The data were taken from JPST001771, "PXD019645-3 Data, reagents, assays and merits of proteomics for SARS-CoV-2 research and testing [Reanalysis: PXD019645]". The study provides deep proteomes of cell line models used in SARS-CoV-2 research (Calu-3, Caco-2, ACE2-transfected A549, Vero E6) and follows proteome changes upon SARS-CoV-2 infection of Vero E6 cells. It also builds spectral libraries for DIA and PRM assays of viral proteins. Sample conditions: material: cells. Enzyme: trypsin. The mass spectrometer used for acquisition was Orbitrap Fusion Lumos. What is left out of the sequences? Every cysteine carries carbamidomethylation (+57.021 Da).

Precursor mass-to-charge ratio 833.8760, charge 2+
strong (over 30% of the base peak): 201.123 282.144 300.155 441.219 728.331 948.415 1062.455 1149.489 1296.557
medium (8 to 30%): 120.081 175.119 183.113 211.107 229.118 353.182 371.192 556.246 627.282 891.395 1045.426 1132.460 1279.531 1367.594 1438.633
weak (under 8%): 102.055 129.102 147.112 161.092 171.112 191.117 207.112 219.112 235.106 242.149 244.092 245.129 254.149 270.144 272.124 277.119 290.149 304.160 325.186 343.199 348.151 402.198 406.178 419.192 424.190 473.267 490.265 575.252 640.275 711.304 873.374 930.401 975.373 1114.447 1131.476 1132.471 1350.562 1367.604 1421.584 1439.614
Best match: EVAAFSNGYTADHER - 99%
Modifications: none
Elemental formula: C71H103N21O26
Monoisotopic mass: 1665.7383 Da
Share of listed intensity explained: 90%
Bonds covered: 13 of 14
Neutral mass: 1665.737 Da
Residues the ladder does not order: E1-V2
Fragment annotation:
ion	m/z
a1	102.06
imm(F)	120.08
internal-VA	171.11
y1	175.12
internal-AF-CO	191.12
a2	201.12
internal-FS-CO	207.11
b2-H2O	211.11
internal-AF	219.11
b2	229.12
internal-FS	235.11
internal-VAA	242.15
b3-H2O	282.14
internal-AAF	290.15
b3	300.16
y2	304.16
a4	343.20
b4-H2O	353.18
b4	371.19
y3-NH3	424.19
y3	441.22
y4	556.25
y10++	575.25
y5	627.28
y11-NH3++	640.28
y6-NH3	711.30
y6	728.33
y7	891.40
y8-H2O	930.40
y8	948.42
y9-NH3	1045.43
y9	1062.46
y10-H2O	1131.48
y10-NH3	1132.46
y10-H2O M+1	1132.47
y10	1149.49
y11-NH3	1279.53
y11	1296.56
y12-NH3	1350.56
y12	1367.59
y13	1438.63